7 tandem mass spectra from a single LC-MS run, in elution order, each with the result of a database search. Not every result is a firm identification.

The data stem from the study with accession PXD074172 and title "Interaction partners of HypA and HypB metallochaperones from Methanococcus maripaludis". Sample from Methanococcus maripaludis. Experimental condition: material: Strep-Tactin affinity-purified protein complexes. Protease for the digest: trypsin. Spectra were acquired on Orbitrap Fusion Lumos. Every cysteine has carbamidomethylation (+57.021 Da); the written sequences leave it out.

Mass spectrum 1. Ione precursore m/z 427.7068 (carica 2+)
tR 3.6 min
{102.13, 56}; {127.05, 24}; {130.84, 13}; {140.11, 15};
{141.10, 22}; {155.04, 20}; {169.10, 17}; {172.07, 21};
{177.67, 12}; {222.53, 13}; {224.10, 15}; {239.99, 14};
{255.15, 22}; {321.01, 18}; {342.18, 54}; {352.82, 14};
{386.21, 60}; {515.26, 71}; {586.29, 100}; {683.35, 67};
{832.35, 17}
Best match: GNPAEGGPR
Confidence: 98%
Annotation:
386.21 y4
515.26 y5
586.29 y6
683.35 y7
342.18 y7(2+)
172.07 b2
255.15 y2-NH3
155.04 b2-NH3
141.10 int PA-CO
169.10 int PA

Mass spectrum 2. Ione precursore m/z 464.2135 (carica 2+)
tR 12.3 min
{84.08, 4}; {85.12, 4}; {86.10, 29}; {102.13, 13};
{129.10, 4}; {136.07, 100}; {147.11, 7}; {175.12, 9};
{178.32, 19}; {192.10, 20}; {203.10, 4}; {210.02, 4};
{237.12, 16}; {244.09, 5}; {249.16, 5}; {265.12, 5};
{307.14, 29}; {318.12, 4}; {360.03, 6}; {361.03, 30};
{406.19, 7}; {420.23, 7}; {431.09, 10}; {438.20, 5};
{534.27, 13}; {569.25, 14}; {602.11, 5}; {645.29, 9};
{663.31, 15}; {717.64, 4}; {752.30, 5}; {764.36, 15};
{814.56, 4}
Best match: YTENICK
Confidence: 98%
Annotation:
147.11 y1
307.14 y2
420.23 y3
534.27 y4
663.31 y5
764.36 y6
265.12 b2
129.10 y1-H2O
645.29 y5-H2O
237.12 a2
244.09 int EN
84.08 imm(K-NH3)
86.10 imm(L/I)
136.07 imm(Y)

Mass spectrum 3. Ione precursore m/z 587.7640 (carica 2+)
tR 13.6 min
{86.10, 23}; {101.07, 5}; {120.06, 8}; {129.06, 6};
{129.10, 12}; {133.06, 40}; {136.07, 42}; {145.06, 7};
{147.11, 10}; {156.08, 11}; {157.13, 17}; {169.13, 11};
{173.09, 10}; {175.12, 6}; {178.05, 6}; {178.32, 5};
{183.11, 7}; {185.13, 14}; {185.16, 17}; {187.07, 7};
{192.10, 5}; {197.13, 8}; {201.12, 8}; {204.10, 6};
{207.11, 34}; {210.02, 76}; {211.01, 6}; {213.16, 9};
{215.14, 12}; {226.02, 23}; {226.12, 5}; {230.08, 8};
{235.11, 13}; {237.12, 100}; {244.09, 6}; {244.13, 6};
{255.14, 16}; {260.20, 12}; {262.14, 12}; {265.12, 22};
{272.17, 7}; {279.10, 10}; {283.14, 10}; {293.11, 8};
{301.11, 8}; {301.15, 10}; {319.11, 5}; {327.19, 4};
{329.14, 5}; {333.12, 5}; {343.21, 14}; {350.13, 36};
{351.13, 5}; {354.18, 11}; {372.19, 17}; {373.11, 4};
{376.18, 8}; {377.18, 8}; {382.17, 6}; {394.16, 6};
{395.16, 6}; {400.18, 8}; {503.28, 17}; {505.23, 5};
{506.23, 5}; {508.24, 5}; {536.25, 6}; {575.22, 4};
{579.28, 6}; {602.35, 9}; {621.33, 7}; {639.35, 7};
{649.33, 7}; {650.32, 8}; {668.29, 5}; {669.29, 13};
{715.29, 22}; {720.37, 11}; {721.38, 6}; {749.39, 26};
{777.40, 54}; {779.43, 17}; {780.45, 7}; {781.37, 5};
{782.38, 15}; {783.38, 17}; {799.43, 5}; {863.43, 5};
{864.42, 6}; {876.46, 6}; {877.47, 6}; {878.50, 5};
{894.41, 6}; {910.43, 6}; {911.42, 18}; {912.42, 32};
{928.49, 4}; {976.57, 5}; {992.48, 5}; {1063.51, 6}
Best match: TYELYENDK
Confidence: 95%
Annotation:
147.11 y1
262.14 y2
376.18 y3
505.23 y4
668.29 y5
781.37 y6
265.12 b2
394.16 b3
129.10 y1-H2O
244.13 y2-H2O
237.12 a2
86.10 imm(L/I)
136.07 imm(Y)

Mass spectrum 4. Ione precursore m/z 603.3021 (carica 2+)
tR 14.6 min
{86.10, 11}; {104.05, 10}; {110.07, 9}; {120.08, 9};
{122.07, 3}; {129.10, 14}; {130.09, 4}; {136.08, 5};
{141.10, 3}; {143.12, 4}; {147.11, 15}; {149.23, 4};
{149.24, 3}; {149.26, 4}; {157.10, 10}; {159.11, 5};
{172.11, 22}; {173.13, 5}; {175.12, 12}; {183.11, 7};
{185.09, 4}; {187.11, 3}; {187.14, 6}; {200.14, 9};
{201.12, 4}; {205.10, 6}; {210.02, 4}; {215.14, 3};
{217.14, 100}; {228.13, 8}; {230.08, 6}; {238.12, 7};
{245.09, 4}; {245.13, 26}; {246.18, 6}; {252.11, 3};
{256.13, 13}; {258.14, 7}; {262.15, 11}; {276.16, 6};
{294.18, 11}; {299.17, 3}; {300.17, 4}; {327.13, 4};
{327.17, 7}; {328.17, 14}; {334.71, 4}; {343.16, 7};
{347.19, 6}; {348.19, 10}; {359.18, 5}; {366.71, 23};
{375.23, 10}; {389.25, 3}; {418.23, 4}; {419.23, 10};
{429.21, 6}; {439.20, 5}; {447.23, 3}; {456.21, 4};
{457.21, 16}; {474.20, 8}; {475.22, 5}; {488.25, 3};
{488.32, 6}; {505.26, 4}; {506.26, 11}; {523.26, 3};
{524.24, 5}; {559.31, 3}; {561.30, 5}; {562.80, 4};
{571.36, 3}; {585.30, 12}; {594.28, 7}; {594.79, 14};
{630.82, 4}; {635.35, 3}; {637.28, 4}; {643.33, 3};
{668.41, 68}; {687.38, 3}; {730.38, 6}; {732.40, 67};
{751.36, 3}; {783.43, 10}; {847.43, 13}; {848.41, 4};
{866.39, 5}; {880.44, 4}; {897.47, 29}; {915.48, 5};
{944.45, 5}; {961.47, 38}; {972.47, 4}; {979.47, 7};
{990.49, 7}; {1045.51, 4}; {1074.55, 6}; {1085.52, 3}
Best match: MLNDPM(ox)IISR
Confidence: 99%
Annotation:
175.12 y1
262.15 y2
375.23 y3
488.32 y4
635.35 y5
732.40 y6
366.71 y6(2+)
847.43 y7
961.47 y8
1074.55 y9
245.13 b2
359.18 b3
474.20 b4
944.45 b8
668.41 y6-CH4SO
334.71 y6-CH4SO(2+)
783.43 y7-CH4SO
897.47 y8-CH4SO
217.14 a2
594.79 p-NH3(2+)
327.13 int NDP
343.16 int LND
86.10 imm(L/I)
104.05 imm(M)

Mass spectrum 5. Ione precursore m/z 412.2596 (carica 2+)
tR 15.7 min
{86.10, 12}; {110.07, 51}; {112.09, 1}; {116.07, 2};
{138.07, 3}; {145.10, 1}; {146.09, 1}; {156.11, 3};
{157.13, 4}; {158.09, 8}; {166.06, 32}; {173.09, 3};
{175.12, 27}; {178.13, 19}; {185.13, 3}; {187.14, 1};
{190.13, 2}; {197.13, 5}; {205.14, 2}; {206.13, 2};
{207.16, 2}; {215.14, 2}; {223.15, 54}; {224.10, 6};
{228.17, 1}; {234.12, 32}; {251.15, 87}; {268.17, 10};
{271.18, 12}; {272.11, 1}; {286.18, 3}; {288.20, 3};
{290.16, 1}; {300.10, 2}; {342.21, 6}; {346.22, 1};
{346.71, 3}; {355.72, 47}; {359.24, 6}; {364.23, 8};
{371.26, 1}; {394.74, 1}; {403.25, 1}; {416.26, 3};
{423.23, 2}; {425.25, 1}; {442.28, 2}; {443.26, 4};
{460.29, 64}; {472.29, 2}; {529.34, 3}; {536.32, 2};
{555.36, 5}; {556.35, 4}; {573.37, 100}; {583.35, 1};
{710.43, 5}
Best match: LHITALR
Confidence: 95%
Annotation:
175.12 y1
288.20 y2
359.24 y3
460.29 y4
573.37 y5
710.43 y6
355.72 y6(2+)
251.15 b2
364.23 b3
536.32 b5
158.09 y1-NH3
271.18 y2-NH3
342.21 y3-NH3
442.28 y4-H2O
443.26 y4-NH3
555.36 y5-H2O
556.35 y5-NH3
346.71 y6-H2O(2+)
346.22 b3-H2O
223.15 a2
403.25 p-H2O(2+)
145.10 int TA-CO
157.13 int AL-CO
173.09 int TA
185.13 int AL
187.14 int IT-CO
197.13 int IT-H2O
215.14 int IT
268.17 int ITA-H2O
286.18 int ITA
423.23 int HITA
86.10 imm(L/I)
110.07 imm(H)
112.09 imm(R-NH3)

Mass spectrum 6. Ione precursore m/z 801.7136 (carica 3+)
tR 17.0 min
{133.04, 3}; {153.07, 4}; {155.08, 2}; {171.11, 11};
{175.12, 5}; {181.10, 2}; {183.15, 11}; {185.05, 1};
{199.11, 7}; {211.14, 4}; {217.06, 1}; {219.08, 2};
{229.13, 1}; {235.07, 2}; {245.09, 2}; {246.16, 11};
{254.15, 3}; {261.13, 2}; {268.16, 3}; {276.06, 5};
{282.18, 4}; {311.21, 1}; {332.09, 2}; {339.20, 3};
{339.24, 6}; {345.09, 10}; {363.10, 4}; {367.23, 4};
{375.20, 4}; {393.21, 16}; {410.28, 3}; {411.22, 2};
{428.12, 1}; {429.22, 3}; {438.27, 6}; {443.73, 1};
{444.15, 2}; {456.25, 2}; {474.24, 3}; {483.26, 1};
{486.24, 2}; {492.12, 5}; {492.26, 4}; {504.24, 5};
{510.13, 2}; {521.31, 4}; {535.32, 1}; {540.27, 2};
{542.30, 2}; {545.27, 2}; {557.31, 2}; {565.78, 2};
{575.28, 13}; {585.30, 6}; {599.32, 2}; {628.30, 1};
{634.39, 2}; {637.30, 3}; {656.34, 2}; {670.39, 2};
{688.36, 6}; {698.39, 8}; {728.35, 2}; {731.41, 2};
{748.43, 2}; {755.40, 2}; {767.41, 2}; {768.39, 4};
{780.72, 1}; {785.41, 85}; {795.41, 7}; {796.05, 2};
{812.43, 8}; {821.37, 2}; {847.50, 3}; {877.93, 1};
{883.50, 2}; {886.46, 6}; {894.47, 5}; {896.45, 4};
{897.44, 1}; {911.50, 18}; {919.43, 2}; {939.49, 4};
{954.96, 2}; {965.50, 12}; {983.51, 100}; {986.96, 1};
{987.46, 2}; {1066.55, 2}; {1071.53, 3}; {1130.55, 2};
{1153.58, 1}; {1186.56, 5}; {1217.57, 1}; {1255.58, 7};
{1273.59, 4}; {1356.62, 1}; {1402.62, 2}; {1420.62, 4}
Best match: VGPLAM(ox)LNVCDSM(ox)PTPLAEEAR
Confidence: 99%
Annotation:
175.12 y1
246.16 y2
375.20 y3
504.24 y4
575.28 y5
688.36 y6
785.41 y7
393.21 y7(2+)
886.46 y8
443.73 y8(2+)
983.51 y9
492.26 y9(2+)
1130.55 y10
565.78 y10(2+)
1217.57 y11
254.15 b3
367.23 b4
438.27 b5
585.30 b6
698.39 b7
812.43 b8
911.50 b9
1071.53 b10
1186.56 b11
1273.59 b12
1420.62 b13
229.13 y2-NH3
767.41 y7-H2O
768.39 y7-NH3
965.50 y9-H2O
483.26 y9-H2O(2+)
1066.55 y10-CH4SO
1153.58 y11-CH4SO
521.31 b6-CH4SO
634.39 b7-CH4SO
748.43 b8-CH4SO
795.41 b8-NH3
847.50 b9-CH4SO
894.47 b9-NH3
1255.58 b12-H2O
1402.62 b13-H2O
339.24 a4
410.28 a5
557.31 a6
670.39 a7
883.50 a9
155.08 int GP
171.11 int PT-CO
181.10 int PT-H2O
183.15 int PL-CO
199.11 int PT
211.14 int PL
217.06 int SM(ox)-H2O
219.08 int AM(ox)
235.07 int SM(ox)
245.09 int M(ox)P
261.13 int M(ox)L
268.16 int GPL
276.06 int CD
282.18 int PLA
339.20 int GPLA
345.09 int CDS-H2O
363.10 int CDS
411.22 int PLAE
429.22 int PLAM(ox)
474.24 int M(ox)LNV
510.13 int CDSM(ox)
540.27 int PLAEE
542.30 int PLAM(ox)L
133.04 imm(C(cam))

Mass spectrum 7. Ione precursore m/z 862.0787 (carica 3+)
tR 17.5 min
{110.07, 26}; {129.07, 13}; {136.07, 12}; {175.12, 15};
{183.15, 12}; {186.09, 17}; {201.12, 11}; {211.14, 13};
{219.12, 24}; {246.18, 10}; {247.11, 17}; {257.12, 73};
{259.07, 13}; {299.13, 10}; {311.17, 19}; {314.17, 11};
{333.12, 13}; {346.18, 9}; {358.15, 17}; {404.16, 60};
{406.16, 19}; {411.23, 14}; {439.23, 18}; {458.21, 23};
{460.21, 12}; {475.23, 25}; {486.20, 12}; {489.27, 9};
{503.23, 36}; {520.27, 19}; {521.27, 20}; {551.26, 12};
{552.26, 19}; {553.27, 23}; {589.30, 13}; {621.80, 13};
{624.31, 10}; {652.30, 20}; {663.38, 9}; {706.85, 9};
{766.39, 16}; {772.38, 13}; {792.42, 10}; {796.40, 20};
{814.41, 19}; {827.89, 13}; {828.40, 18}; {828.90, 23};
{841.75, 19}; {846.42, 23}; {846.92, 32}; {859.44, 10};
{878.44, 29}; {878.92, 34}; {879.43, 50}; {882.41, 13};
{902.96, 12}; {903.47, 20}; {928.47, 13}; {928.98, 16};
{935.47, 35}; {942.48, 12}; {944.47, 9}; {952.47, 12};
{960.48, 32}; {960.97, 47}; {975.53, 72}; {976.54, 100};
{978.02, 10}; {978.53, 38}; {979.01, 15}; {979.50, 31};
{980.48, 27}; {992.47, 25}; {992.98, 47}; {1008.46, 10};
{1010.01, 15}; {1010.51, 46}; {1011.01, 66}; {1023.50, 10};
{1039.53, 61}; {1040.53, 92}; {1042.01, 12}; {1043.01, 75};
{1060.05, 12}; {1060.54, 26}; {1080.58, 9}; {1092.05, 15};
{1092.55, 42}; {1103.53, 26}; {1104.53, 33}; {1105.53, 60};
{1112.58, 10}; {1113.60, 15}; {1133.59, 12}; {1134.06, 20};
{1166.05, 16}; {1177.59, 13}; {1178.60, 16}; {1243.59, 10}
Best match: unidentified